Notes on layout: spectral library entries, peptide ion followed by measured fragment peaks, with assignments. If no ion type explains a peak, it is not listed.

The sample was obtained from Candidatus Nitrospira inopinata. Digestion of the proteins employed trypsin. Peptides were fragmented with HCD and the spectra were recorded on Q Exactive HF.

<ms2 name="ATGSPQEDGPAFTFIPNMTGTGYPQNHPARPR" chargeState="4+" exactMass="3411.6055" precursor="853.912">
<productMz>249.1240 272.1722 299.1359 317.1464 343.1442 355.1623 444.1922 470.1893 536.7926 542.2589 579.3382 596.3647 631.9778 646.8359 671.3016 697.3592 725.8703 767.8845 768.3182 776.3945 786.3292 825.3380 833.4061 841.9147 843.3474 890.4255 898.9360 938.4578 938.9507 947.4623 993.4287 1004.0046 1011.4393 1055.5536 1072.5792 1077.5400 1128.0632 1140.4989 1158.5084 1201.6013 1241.5468 1259.5564 1388.6145 1406.6250 1501.7036 1519.7084</productMz>
<relInt>2 2 1 4 2 2 1 3 3 2 2 2 8 3 2 2 12 1 1 15 3 2 1 10 3 2 10 3 10 100 4 8 8 2 1 6 4 1 3 1 10 3 3 3 1 1</relInt>
<ann>"FT internal" "y2" "b4-H2O" "b4" "PNM internal" "PQE internal" "PNMT internal" "PQED internal" "y9++" "b6" "y5-NH3" "y5" "y17+++" "y11++" "b7" "y12++" "y13++" "y14-NH3++" "b8-H2O" "y14++" "b8" "b9-H2O" "y15-NH3++" "y15++" "b9" "y16-NH3++" "y16++" "y17-H2O++" "y17-NH3++" "y17++" "b11-H2O" "y18++" "b11" "y9-NH3" "y9" "y19++" "y20++" "b12-H2O" "b12" "y21++" "b13-H2O" "b13" "b14-H2O" "b14" "b15-H2O" "b15"</ann>
</ms2>
Certainty: 99%

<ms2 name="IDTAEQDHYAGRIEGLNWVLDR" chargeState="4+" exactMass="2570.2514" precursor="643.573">
<productMz>189.0874 199.0719 201.0875 201.1240 217.0827 229.1191 273.1200 386.2047 403.2312 502.3000 600.3191 688.3797 714.3938 724.3604 748.0400 749.9122 781.7231 820.0651 831.4434 899.9736 957.4871 972.5288 1013.0056 1021.5162 1086.0370 1121.5569</productMz>
<relInt>14 20 11 50 17 51 29 23 27 20 17 16 30 24 54 64 67 68 89 100 52 25 18 47 39 15</relInt>
<ann>"DT-CO internal" "DT-H2O internal" "AE internal" "a2" "DT internal" "b2" "y2-NH3" "y3-NH3" "y3" "y4" "y15+++" "y5" "y12++" "y18+++" "y19+++" "y13++" "y20+++" "y21+++" "y14++" "y15++" "y16++" "y8" "y17-NH3++" "y17++" "y18++" "y19++"</ann>
</ms2>
Certainty: 99%

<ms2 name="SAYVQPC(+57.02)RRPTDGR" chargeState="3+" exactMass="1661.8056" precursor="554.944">
<productMz>131.0819 136.0760 158.0930 159.0768 175.1194 232.1409 235.1452 263.1393 322.1403 421.2076 502.2536 525.9340 545.2698 548.9365 549.2693 557.7827 559.7814 613.2983 646.3169 662.8326 716.3448 743.8718 744.3641</productMz>
<relInt>26 89 6 12 38 100 10 6 31 6 16 9 18 5 46 5 10 21 12 33 90 5 35</relInt>
<ann>"a2" "Y immonium" "y1-NH3" "b2" "y1" "y2" "YV-CO internal" "YV internal" "b3" "b4" "y12+++" "y13+++" "y5" "parent-H2O+++" "b5" "y9++" "b9++" "y10-NH3++" "b6" "y11-NH3++" "b12++" "y12-H2O++" "y12-NH3++"</ann>
</ms2>
Certainty: 99%

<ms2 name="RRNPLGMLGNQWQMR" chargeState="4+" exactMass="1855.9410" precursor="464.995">
<productMz>158.0930 159.0919 175.1194 306.1600 347.7096 410.2265 413.2299 416.2075 417.1920 434.2191 460.7354 469.7724 498.2830 555.3047 610.8214 619.3344 620.2983 677.3855 731.3299 808.4267</productMz>
<relInt>18 66 85 42 27 14 63 13 33 100 10 33 70 66 26 34 68 12 15 11</relInt>
<ann>"y1-NH3" "W immonium" "y1" "y2" "b6++" "b3-NH3" "b7++" "y3-H2O" "y3-NH3" "y3" "parent-NH3++++" "b8++" "b9++" "b10++" "b11-NH3++" "b11++" "y4" "b6-NH3" "y5-NH3" "b7-NH3"</ann>
</ms2>
Certainty: 99%

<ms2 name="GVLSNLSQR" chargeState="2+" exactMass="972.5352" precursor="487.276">
<productMz>72.0816 84.0452 86.0972 87.0561 101.0716 112.0874 129.1026 157.0975 158.0927 173.1288 175.1193 201.1237 202.0824 270.1815 286.1522 303.1783 315.1667 373.1838 390.2103 478.2655 503.2950 600.3112 617.3375 686.3609 687.3439 704.3698 817.4540</productMz>
<relInt>29 6 100 7 7 5 61 25 5 8 29 10 3 5 3 4 4 4 20 14 11 3 23 4 3 56 25</relInt>
<ann>"V immonium" "Q-NH3 immonium" "L/I immonium" "N immonium" "Q immonium" "R-NH3 immonium" "a2" "b2" "y1-NH3" "LS-CO internal" "y1" "LS internal" "SN internal" "b3" "y2-NH3" "y2" "LSN internal" "y3-NH3" "y3" "parent-H2O++" "y4" "y5-NH3" "y5" "y6-H2O" "y6-NH3" "y6" "y7"</ann>
</ms2>
Certainty: 99%